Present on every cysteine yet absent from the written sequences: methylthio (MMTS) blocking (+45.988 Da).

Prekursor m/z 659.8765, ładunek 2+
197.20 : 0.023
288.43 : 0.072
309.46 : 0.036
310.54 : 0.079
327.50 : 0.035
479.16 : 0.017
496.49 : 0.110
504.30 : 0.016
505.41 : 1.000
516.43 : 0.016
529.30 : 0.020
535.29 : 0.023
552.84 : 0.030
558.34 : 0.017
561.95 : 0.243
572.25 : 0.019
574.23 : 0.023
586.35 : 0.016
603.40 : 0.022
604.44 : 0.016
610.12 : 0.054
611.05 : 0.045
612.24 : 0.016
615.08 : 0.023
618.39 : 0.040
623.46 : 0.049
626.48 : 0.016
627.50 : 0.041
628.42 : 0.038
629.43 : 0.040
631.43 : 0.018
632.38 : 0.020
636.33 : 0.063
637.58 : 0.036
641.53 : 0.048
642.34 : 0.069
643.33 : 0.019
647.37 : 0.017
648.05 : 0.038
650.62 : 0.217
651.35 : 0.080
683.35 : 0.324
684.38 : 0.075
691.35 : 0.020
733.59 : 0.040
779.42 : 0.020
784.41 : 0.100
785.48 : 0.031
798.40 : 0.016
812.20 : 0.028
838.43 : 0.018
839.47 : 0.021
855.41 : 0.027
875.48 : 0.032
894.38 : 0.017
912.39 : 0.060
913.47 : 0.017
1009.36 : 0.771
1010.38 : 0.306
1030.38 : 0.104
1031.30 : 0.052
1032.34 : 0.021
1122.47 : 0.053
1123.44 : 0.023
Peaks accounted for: 529.30 y5+ | 683.35 y7+ | 784.41 y8+ | 855.41 y9+ | 912.39 y10+ | 1009.36 y11+ | 505.41 y11++ | 1122.47 y12+ | 561.95 y12++ | 197.20 b2+ | 535.29 b6+ | 636.33 b7+ | 496.49 y11-H2O++ | 618.39 b7-H2O+ | 650.62 p-H2O++ | 684.38 y7+ isotope | 785.48 y8+ isotope | 913.47 y10+ isotope | 1010.38 y11+ isotope | 1123.44 y12+ isotope
Leading candidate: VPIPGATPGPGISR
Assignment confidence: firm, 99%
Competing matches: none
PTMs: none
Molecular formula: C59H99N17O17
Precursor mass error: -1.5 ppm
Explained intensity: 71%
Cleavages seen: 7 of 13
From protein: Sm protein B (BEMITA_LOCUS6888, A0A9P0A8L4)
Residues: 115-128
Protein's organism: Bemisia tabaci
Neutral mass: 1317.738 Da
Order not fixed by the main ion series: V1-P2, P8-G9, P10-R14

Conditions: The sample material stems from Bemisia tabaci. Conditions of this sample: material: whole adult insects; medium: cotton seedlings. Proteins were cut into peptides with trypsin. Spectra were acquired on LTQ Orbitrap Velos. Low-resolution MS/MS; allow 0.5 m/z on fragment masses.